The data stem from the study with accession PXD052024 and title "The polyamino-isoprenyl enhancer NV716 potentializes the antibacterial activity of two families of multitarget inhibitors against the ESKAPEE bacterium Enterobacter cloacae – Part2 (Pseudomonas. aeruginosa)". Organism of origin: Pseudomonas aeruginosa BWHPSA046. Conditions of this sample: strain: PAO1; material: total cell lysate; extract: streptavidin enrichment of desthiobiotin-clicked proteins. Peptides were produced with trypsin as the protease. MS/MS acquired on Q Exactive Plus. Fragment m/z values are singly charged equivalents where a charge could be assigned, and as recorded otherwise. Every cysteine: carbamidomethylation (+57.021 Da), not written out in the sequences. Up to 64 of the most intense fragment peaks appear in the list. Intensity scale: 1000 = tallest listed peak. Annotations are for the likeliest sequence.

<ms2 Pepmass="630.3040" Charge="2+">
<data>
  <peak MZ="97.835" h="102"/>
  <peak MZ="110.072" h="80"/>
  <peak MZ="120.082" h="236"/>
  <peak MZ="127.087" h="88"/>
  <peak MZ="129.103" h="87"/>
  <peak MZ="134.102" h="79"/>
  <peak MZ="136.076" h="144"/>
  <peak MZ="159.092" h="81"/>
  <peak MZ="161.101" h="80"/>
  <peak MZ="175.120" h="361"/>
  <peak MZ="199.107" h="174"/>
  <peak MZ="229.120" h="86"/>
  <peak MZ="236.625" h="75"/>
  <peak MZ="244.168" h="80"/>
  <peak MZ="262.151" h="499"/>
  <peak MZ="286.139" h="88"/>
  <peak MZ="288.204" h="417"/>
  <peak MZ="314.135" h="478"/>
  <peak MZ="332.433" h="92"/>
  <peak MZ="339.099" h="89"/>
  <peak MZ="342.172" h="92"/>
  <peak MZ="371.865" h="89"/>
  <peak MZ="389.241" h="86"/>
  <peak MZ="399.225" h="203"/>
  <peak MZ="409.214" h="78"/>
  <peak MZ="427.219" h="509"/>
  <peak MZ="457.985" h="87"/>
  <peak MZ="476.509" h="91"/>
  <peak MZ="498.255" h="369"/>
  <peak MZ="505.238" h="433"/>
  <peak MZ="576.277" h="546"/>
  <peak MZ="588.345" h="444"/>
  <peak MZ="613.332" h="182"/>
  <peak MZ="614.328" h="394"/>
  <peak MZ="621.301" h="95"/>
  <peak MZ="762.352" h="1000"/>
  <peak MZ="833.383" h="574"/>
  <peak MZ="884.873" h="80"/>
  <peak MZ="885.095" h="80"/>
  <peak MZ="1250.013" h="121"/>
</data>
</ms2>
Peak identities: y1 +R (175.120), y2 +S (262.151), y5 +AGD (505.238), y6 +A (576.277), y7 +W (762.352), y8 +A (833.383), b2 +(fo)-IG (199.107), b3 +D (314.135), b4 +L (427.219), b5 +A (498.255), b4-H2O (409.214), a3 (286.139), a4 (399.225), precursor-H2O++ (621.301), int. DL (229.120), immonium W (159.092)
Ranking:
1) (fo)-IGDLAWAAGDSR: 90%
Modified residues: formylation on the N-terminus | Molecular formula: C54H82N16O19 | Calculated monoisotopic mass: 1258.5942 Da | Bonds covered: 8 of 11 | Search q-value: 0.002 | Protein match: Pyruvate dehydrogenase E1 component (aceE, Q59637) | Observed mass: 1258.593 Da